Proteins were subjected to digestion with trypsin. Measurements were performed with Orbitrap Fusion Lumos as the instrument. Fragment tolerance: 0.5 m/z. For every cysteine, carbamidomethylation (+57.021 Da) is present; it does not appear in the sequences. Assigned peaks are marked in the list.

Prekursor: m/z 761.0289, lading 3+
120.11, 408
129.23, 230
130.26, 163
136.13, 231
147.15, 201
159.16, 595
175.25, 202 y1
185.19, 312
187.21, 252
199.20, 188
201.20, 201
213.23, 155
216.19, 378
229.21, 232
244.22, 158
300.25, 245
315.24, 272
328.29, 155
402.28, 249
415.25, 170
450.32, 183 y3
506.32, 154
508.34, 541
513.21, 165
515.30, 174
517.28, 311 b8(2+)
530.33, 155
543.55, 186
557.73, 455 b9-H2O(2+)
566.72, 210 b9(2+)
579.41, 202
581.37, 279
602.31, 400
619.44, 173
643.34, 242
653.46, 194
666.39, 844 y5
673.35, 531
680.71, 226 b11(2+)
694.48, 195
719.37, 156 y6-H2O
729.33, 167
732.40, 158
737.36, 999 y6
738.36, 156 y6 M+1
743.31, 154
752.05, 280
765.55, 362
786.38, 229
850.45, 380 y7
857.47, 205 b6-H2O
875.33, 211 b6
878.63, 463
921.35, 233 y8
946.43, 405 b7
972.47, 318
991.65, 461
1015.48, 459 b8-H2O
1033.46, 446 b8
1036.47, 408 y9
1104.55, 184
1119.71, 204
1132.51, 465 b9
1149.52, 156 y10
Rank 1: W[Dioxidation]EREELASVIDALASEM[Oxidation]QR
Estimated probability: 75%
Competing matches: none
Observed mass: 2280.065 Da